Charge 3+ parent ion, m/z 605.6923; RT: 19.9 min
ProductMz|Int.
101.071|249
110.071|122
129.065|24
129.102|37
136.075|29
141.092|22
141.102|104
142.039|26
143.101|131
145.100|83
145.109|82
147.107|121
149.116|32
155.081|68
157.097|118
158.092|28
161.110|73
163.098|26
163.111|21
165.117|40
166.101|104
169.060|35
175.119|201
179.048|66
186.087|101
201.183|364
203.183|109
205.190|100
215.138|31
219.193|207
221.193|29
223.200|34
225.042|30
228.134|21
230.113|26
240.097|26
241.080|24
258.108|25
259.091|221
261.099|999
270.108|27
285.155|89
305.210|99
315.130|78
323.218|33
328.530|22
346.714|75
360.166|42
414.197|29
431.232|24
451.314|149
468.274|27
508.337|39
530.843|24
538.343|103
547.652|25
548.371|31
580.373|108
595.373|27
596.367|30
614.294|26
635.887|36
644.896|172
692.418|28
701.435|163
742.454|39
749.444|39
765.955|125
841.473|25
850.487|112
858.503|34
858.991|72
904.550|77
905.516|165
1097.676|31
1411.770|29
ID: VGQEIEVRPGIVSK[iTRAQ8plex]
Match probability: 0.99
Next best: n/a
PTMs: an iTRAQ 8-plex tag on K14; Elemental formula: C73[13C]7H139N22[15N]O24; Precursor mass error: -1.0 ppm; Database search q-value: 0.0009; Measured neutral mass: 1814.055 Da; Order taken from the database: R8-V12
Annotation:
m/z 101.071: immonium Q
m/z 129.102: a(2)
m/z 157.097: b(2)
m/z 285.155: b(3)
m/z 305.210: whole tag
m/z 414.197: b(4)
m/z 451.314: y(1)
m/z 530.843: y(7) 2+
m/z 538.343: y(2)
m/z 580.373: y(8) 2+
m/z 635.887: y(9)-H2O 2+
m/z 644.896: y(9) 2+
m/z 701.435: y(10) 2+
m/z 765.955: y(11) 2+
m/z 858.503: y(13) 2+

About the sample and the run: Cleaved with trypsin. Measurements were performed with Q Exactive as the instrument.